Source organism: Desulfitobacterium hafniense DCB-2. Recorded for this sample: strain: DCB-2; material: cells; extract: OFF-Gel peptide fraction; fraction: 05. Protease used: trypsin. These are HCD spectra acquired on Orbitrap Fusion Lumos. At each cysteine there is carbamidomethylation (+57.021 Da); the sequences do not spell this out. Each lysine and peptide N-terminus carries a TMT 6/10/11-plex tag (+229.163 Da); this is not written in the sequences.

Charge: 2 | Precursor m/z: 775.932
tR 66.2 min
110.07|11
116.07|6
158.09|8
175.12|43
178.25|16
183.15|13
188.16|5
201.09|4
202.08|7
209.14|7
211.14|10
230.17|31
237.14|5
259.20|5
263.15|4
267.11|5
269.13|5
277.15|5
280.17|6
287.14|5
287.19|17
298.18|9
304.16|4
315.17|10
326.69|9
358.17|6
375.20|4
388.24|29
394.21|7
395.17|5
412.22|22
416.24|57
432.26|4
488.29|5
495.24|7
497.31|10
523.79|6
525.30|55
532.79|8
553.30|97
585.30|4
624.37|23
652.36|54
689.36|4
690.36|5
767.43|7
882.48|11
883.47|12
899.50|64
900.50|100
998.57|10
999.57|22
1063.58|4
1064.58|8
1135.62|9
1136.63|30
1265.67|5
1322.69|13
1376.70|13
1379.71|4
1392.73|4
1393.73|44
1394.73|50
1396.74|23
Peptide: GEHVPLSNIAER
Probability: 0.99
Explained intensity: 60%; Bond coverage: 9 of 11; Taxon: Desulfitobacterium hafniense; Observed mass: 1549.849 Da; Residues whose order the peaks leave open: P5-L6, S7-N8
Identified fragments: 175.12 -> y1, 304.16 -> y2, 375.20 -> y3, 488.29 -> y4, 689.36 -> y6, 899.50 -> y8, 998.57 -> y9, 1135.62 -> y10, 287.19 -> b1, 416.24 -> b2, 553.30 -> b3, 652.36 -> b4, 1063.58 -> b8, 158.09 -> y1-NH3, 287.14 -> y2-NH3, 358.17 -> y3-NH3, 585.30 -> y5-NH3, 882.48 -> y8-NH3, 259.20 -> a1, 388.24 -> a2, 525.30 -> a3, 624.37 -> a4, 183.15 -> internal-PL-CO, 201.09 -> internal-AE, 202.08 -> internal-SN, 209.14 -> internal-HV-CO, 211.14 -> internal-PL, 237.14 -> internal-HV, 267.11 -> internal-EH, 280.17 -> internal-PLS-H2O, 298.18 -> internal-PLS, 315.17 -> internal-LSN, 412.22 -> internal-PLSN, 110.07 -> immonium H, 230.17 -> intact tag